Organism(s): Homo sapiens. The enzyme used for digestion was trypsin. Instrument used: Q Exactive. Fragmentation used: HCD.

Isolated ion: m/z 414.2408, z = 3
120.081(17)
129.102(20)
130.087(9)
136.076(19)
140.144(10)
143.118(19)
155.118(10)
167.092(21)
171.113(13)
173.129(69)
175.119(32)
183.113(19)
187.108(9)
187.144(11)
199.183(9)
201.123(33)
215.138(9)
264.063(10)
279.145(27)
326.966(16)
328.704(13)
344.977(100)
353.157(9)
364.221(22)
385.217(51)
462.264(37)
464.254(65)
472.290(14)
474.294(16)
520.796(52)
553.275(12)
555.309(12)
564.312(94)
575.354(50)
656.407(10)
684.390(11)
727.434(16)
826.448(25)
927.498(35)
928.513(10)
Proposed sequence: LSLTGH[+57.0215]ISTVR, 0.90
Modified residues: carbamidomethylation on H6
Formula: C53H93N17O17
Precursor error: +5.7 ppm
Bonds covered: 8 of 10
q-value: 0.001
Protein: Pleiotropic regulator 1 (PLRG1, O43660)
Position in protein: 240-250
Protein's organism: Homo sapiens
Measured neutral mass: 1239.701 Da
Peak assignments: a2 (173.129); y1 (175.119); b2-H2O (183.113); LT-CO internal (187.144); b2 (201.123); LT internal (215.138); TGH[+57.0215] internal (353.157); y6²⁺ (385.217); y4 (462.264); y8²⁺ (464.254); y9²⁺ (520.796); y10-H2O²⁺ (555.309); y10²⁺ (564.312); y5 (575.354); y7 (826.448); y8 (927.498)